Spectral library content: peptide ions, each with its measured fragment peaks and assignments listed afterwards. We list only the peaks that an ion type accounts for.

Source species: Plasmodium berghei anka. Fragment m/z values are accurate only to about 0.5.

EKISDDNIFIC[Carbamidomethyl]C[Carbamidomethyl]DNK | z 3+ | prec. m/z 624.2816
[230.13, 143] [a2]
[258.17, 145] [b2]
[261.18, 419] [y2]
[371.25, 176] [b3]
[376.20, 173] [y3]
[440.23, 117] [b4-H2O]
[519.18, 141] [y4-NH3]
[536.22, 302] [y4]
[537.20, 128] [y4 isotope]
[555.23, 117] [b5-H2O]
[670.26, 135] [b6-H2O]
[679.20, 165] [y5-NH3]
[688.31, 104] [b6]
[696.22, 999] [y5]
[697.20, 200] [y5 isotope]
[784.33, 207] [b7-H2O]
[802.30, 538] [b7]
[803.30, 159] [b7 isotope]
[809.29, 696] [y6]
[810.23, 187] [y6 isotope]
[897.37, 107] [b8-H2O]
[915.36, 220] [b8]
[956.36, 642] [y7]
[957.41, 163] [y7 isotope]
Chance of being right: 99%

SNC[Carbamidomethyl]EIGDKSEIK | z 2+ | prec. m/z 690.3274
[129.07, 664] [y1-H2O]
[147.10, 621] [y1]
[185.07, 198] [b2-NH3]
[202.16, 487] [b2]
[260.18, 530] [y2]
[362.09, 297] [b3]
[445.41, 191] [y8 2+]
[474.05, 213] [b4-NH3]
[476.29, 241] [y4]
[491.17, 377] [b4]
[589.88, 439] [y10 2+]
[604.32, 522] [y5]
[661.29, 250] [b6]
[681.51, 434] [p-H2O 2+]
[719.34, 187] [y6]
[776.34, 999] [y7]
[777.36, 340] [y7 isotope]
[889.46, 707] [y8]
[890.38, 258] [y8 isotope]
[1018.49, 312] [y9]
[1120.41, 176] [b10]
[1178.56, 345] [y10]
Chance of being right: 99%

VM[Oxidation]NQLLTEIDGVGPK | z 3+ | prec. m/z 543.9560
[147.15, 347] [y1]
[226.14, 262] [y2-H2O]
[244.14, 484] [y2]
[247.12, 286] [b2]
[301.19, 926] [y3]
[400.18, 280] [y4]
[439.12, 274] [y5-H2O]
[457.22, 690] [y5]
[489.19, 870] [b4]
[490.23, 307] [b4 isotope]
[538.22, 239] [p-H2O 3+]
[572.19, 907] [y6]
[573.19, 289] [y6 isotope]
[602.24, 680] [b5]
[685.28, 954] [y7]
[686.30, 443] [y7 isotope]
[814.33, 536] [y8]
[815.23, 323] [y8 isotope]
[915.37, 999] [y9]
[916.30, 449] [y9 isotope]
Chance of being right: 99%

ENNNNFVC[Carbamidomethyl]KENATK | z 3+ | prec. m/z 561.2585
[147.18, 485] [y1]
[244.19, 306] [b2]
[248.19, 427] [y2]
[319.18, 215] [y3]
[425.89, 999] [y7 2+]
[433.18, 465] [y4]
[472.05, 272] [b4]
[475.31, 637] [y8 2+]
[548.95, 505] [y9 2+]
[606.01, 381] [y10 2+]
[662.89, 373] [y11 2+]
[690.23, 434] [y6]
[715.18, 212] [b6-H2O]
[850.26, 910] [y7]
[851.24, 402] [y7 isotope]
[949.39, 433] [y8]
[950.36, 231] [y8 isotope]
Chance of being right: 99%